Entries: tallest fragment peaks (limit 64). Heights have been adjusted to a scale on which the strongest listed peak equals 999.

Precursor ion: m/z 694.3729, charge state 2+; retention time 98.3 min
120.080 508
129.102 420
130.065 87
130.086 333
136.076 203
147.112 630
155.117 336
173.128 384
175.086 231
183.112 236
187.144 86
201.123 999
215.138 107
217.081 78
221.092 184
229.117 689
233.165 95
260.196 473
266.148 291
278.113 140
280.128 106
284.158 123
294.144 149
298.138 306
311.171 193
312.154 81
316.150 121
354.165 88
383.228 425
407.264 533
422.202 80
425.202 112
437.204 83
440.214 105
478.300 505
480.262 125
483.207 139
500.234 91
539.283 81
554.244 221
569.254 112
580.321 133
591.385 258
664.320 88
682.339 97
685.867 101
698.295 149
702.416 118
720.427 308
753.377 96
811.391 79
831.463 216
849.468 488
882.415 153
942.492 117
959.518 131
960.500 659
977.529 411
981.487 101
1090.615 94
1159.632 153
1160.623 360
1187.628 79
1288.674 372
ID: VES[Dehydrated]LQEEIAFLK [high]
Modified residues: dehydration on S3
Elemental formula: C64H102N14O20
Calculated mass: 1386.7395 Da
Error: -5.9 ppm
Matched intensity: 69%
Backbone bonds with an ion: 11 of 11
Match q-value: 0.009
Protein match: Vimentin (VIM, P08670)
Labelled peaks:
147.112 → y_1
260.196 → y_2
407.264 → y_3
478.300 → y_4
591.385 → y_5
720.427 → y_6
849.468 → y_7
977.529 → y_8
1090.615 → y_9
1159.632 → y_10
580.321 → y_10++
1288.674 → y_11
229.117 → b_2
298.138 → b_3
539.283 → b_5
981.487 → b_9
129.102 → y_1-H2O
130.086 → y_1-NH3
702.416 → y_6-H2O
831.463 → y_7-H2O
959.518 → y_8-H2O
960.500 → y_8-NH3
480.262 → y_8-H2O++
280.128 → b_3-H2O
201.123 → a_2
685.867 → parent-NH3++
155.117 → internal-S[Dehydrated]L-CO
183.112 → internal-S[Dehydrated]L
294.144 → internal-ES[Dehydrated]L-H2O
311.171 → internal-S[Dehydrated]LQ
312.154 → internal-ES[Dehydrated]L
440.214 → internal-ES[Dehydrated]LQ
500.234 → internal-LQEE
120.080 → imm. F

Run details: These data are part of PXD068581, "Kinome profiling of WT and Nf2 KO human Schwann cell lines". Source organism: Homo sapiens. Experimental condition: strain: hTERT ipn02.3 2lambda Schwann cell line; material: cultured Schwann cells; genotype: NF2 knockout; clone: NF2 knockout clone 3; medium: DMEM with 10% fetal bovine serum; extract: multiplexed kinase inhibitor bead (MIB) enrichment. The digest was prepared with trypsin. Peptides were fragmented with HCD and the spectra were recorded on Q Exactive HF.